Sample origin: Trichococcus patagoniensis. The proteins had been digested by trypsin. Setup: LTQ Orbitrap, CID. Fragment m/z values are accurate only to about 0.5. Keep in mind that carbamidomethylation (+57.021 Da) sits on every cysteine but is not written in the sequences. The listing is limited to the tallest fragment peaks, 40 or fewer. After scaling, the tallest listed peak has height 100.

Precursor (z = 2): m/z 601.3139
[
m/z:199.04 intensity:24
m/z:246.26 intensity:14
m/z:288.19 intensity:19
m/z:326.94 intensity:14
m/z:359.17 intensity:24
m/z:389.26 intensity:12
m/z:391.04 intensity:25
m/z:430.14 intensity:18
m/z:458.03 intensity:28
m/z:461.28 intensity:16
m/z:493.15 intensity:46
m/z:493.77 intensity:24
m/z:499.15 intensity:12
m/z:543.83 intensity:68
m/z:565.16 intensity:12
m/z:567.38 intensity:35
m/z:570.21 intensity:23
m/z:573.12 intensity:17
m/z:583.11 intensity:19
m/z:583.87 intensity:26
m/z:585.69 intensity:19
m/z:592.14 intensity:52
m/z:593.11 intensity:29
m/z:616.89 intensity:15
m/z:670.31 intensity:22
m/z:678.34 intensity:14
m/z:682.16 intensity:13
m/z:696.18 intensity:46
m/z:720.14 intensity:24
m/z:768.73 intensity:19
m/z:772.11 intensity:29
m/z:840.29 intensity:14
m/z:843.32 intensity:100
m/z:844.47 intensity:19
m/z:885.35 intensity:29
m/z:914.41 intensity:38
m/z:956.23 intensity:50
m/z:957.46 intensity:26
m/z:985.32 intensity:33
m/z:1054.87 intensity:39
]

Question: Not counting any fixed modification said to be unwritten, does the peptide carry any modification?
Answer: None to report.

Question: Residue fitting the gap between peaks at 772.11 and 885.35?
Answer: A gap of 113.24 fits leucine or isoleucine (L/I), residue mass 113.08.

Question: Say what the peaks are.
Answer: 246.26 is y2 +VK; 430.14 is y4 +IA; 567.38 is y5 +H; 696.18 is y6 +E; 843.32 is y7 +F; 914.41 is y8 +A; 985.32 is y9 +A; 493.15 is y9(2+); 543.83 is y10(2+) +T; 288.19 is b3 +DTA; 359.17 is b4 +A; 772.11 is b7 +FEH; 885.35 is b8 +I; 956.23 is b9 +A; 678.34 is y6-18; 199.04 is b2-18; 592.14 is prec-18(2+); 844.47 is y7 M+1

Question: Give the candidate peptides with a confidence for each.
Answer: DTAAFEHIAVK - secure, 99%

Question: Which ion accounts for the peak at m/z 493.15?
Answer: m/z 493.15 is identified as y9(2+), representing the last 9 residues (AAFEHIAVK), charge 2+.

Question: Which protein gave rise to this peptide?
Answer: V/A-type H+-transporting ATPase subunit I (C8U37_101249, A0A2T5IRF8), residues 152 to 162.